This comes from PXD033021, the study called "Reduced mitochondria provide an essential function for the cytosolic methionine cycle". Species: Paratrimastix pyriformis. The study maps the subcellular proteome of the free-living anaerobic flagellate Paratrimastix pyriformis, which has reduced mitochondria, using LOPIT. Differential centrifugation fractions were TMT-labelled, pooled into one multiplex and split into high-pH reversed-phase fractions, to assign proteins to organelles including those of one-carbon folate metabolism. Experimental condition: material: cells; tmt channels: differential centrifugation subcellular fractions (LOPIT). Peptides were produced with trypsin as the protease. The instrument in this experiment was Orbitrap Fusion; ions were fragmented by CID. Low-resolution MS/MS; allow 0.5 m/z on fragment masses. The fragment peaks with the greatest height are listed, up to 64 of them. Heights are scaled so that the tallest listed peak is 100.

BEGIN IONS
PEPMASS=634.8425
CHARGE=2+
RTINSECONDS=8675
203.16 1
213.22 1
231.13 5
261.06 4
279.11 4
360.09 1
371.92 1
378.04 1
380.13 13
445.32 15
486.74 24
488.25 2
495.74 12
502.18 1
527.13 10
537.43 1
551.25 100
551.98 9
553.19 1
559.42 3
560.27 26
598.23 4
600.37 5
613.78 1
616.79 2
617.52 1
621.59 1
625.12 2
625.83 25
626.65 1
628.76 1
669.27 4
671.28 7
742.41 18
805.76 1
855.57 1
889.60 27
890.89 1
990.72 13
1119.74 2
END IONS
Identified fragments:
y2	279.11
y3	380.13
y4	527.13
y5	598.23
y6	669.27
b4	600.37
b5	671.28
b6	742.41
b7	889.60
b8	990.72
b9	1119.74
y2-H2O	261.06
precursor-H2O 2+	625.83
Peptide matches:
1. [+229.1629]-IASVAAFTEM	0.99
Precursor error: +1.5 ppm
Cleavages seen: 6 of 9
Observed mass: 1267.670 Da